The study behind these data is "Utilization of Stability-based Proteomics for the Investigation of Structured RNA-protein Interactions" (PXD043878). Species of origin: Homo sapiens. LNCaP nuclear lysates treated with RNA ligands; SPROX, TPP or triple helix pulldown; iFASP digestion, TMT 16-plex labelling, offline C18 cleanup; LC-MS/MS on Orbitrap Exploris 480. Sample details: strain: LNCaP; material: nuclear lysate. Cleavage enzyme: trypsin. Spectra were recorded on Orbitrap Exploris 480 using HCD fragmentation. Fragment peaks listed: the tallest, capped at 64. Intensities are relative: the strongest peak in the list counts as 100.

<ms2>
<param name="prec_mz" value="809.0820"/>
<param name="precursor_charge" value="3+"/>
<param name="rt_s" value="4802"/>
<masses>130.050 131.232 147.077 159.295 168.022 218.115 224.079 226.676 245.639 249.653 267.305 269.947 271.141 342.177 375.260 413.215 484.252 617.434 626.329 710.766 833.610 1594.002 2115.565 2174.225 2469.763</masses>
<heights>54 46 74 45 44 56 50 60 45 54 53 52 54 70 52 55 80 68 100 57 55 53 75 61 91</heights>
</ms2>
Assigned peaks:
| m/z | ion |
|---|---|
| 147.08 | y1 +Q |
| 218.12 | y2 +A |
| 271.14 | b3 +(cam)-AAA |
| 342.18 | b4 +A |
| 413.22 | b5 +A |
| 484.25 | b6 +A |
| 626.33 | b8 +AA |
| 130.05 | y1-NH3 |
Proposed peptides:
1. (cam)-AAAAAAAAAPAAAATAPTTAATTAATAAQ (weak)